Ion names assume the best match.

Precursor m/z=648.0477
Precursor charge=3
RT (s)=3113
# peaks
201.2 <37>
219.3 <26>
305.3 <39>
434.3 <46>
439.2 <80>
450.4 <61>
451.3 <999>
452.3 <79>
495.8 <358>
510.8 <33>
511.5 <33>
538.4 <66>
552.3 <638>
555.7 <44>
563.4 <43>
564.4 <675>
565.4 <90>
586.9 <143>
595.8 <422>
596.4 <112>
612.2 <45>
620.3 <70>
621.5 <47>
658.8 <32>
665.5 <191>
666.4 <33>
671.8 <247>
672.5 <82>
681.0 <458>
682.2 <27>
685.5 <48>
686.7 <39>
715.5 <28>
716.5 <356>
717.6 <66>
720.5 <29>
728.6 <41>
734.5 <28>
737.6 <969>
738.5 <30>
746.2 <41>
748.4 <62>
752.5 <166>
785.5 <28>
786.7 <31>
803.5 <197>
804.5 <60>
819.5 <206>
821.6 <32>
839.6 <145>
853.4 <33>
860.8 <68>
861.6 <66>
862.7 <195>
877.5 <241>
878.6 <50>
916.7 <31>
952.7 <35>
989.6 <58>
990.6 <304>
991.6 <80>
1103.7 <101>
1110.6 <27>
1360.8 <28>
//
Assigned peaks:
451.3,y1
564.4,y2
665.5,y3
752.5,y4
839.6,y5
952.7,y6
748.4,b4
877.5,b5
439.2,b5^2
990.6,b6
495.8,b6^2
1103.7,b7
552.3,b7^2
595.8,b8^2
734.5,y4-H2O
821.6,y5-H2O
586.9,b8-H2O^2
1360.8,b10-H2O
681.0,b10-H2O^2
737.6,b11-H2O^2
452.3,y1 M+1
565.4,y2 M+1
666.4,y3 M+1
878.6,b5 M+1
991.6,b6 M+1
Best hit: (+304.21)-ENSIEILSSTIK(+304.21)
ID confidence: confident
Also possible: none
Modified residues: an iTRAQ 8-plex tag on the N-terminus and an iTRAQ 8-plex tag on K12; Calculated monoisotopic mass: 1941.1244 Da; Intensity explained: 70%; Bond coverage: 8 of 11

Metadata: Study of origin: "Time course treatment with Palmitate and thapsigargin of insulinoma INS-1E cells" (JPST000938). The sample under study is from Rattus rattus. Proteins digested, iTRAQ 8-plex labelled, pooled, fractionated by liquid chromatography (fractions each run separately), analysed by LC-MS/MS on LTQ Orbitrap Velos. Sample conditions: material: INS-1E insulinoma cells; strain: INS-1E. Protein digestion was performed with trypsin. These are CID spectra acquired on LTQ Orbitrap Velos. Low-resolution MS/MS; allow 0.5 m/z on fragment masses.